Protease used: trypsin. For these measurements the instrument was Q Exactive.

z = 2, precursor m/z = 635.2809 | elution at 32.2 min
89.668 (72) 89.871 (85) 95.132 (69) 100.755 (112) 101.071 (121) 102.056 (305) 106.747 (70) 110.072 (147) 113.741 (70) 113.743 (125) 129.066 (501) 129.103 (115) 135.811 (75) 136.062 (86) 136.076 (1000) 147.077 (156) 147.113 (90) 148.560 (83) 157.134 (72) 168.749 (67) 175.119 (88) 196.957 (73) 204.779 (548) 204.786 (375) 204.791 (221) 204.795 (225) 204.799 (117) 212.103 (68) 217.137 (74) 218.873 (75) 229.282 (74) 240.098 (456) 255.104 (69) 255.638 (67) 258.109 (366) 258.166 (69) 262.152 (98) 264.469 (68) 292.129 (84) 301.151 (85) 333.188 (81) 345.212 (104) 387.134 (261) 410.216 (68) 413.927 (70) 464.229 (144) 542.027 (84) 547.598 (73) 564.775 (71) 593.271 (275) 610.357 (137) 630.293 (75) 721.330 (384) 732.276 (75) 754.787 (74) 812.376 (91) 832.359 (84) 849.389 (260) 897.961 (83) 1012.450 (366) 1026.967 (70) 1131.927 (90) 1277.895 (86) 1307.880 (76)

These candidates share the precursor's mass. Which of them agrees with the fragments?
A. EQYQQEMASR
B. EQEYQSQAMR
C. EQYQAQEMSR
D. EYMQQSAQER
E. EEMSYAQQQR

The peptide is EQYQQEMASR (A). Totals of matched b and y ions: 9 for A, 3 for B, 6 for C, 1 for D and 1 for E.

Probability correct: 99%
Marked peaks:
y1 175.119
y2 262.152
y3 333.188
y4 464.229
y5 593.271
y6 721.330
y7 849.389
y8 1012.450
b2 258.109
y7-NH3 832.359
b2-H2O 240.098
a1 102.056
Imm-Q 101.071
Imm-Y 136.076